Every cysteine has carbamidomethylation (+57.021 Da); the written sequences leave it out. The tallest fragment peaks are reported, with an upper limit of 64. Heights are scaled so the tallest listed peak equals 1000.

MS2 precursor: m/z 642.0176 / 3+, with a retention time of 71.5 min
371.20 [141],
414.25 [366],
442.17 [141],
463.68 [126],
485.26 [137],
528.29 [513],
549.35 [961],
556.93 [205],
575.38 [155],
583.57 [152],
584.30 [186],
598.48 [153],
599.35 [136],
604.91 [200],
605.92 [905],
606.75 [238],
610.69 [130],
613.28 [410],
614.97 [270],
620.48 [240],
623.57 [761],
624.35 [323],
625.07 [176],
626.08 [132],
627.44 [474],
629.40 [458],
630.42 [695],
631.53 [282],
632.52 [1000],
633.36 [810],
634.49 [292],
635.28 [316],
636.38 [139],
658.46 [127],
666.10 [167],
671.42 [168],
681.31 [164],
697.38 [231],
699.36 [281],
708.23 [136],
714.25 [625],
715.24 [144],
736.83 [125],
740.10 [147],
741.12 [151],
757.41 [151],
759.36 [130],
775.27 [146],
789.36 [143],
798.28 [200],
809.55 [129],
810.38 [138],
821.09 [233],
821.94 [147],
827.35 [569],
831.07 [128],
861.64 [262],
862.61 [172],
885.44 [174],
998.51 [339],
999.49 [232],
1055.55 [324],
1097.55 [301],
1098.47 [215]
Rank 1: VGATLTGVGELVLDNNSVR[+10.0083]
Reliability: very high
Formula: C75[13C]6H140N20[15N]4O29
Monoisotopic mass: 1923.0301 Da
Error: +0.5 ppm
Share of listed intensity explained: 37%
Bond coverage: 10 of 18
From protein: Mitochondrial ubiquitin ligase activator of NFKB 1 (MUL1, Q969V5)
Residues: 191-209
Stretches of unproven order: V1-T4, T6-V8, G9-E10, D14-N15, V18-R19
Peaks accounted for:
371.20 [141] <y3>,
414.25 [366] <y7++ or a5>,
442.17 [141] <b5>,
463.68 [126] <y8++>,
485.26 [137] <y4>,
528.29 [513] <none>,
549.35 [961] <b12++>,
556.93 [205] <none>,
575.38 [155] <none>,
583.57 [152] <none>,
584.30 [186] <none>,
598.48 [153] <none>,
599.35 [136] <none>,
604.91 [200] <none>,
605.92 [905] <b13++>,
606.75 [238] <none>,
610.69 [130] <none>,
613.28 [410] <y11++>,
614.97 [270] <none>,
620.48 [240] <none>,
623.57 [761] <none>,
624.35 [323] <none>,
625.07 [176] <none>,
626.08 [132] <none>,
627.44 [474] <none>,
629.40 [458] <none>,
630.42 [695] <none>,
631.53 [282] <none>,
632.52 [1000] <none>,
633.36 [810] <none>,
634.49 [292] <none>,
635.28 [316] <none>,
636.38 [139] <none>,
658.46 [127] <none>,
666.10 [167] <none>,
671.42 [168] <none>,
681.31 [164] <b8-H2O>,
697.38 [231] <none>,
699.36 [281] <b8>,
708.23 [136] <none>,
714.25 [625] <y6>,
715.24 [144] <y6 iso1>,
736.83 [125] <none>,
740.10 [147] <none>,
741.12 [151] <none>,
757.41 [151] <none>,
759.36 [130] <none>,
775.27 [146] <none>,
789.36 [143] <none>,
798.28 [200] <y15++>,
809.55 [129] <none>,
810.38 [138] <y7-NH3>,
821.09 [233] <b17++>,
821.94 [147] <none>,
827.35 [569] <y7>,
831.07 [128] <none>,
861.64 [262] <none>,
862.61 [172] <none>,
885.44 [174] <b10>,
998.51 [339] <b11>,
999.49 [232] <b11 iso1>,
1055.55 [324] <none>,
1097.55 [301] <b12>,
1098.47 [215] <b12 iso1>

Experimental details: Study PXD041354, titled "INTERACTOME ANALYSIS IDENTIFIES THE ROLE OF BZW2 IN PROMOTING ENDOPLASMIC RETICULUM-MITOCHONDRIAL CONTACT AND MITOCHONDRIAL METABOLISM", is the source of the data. Species sampled: Homo sapiens. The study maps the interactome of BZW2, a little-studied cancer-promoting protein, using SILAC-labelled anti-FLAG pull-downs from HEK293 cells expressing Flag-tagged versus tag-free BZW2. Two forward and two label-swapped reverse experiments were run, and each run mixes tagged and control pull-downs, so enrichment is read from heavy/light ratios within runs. Cleavage enzyme: trypsin. Mass spectrometer: Orbitrap Fusion. Fragmentation method: CID. Fragments were measured at unit resolution, so match them within 0.5 m/z.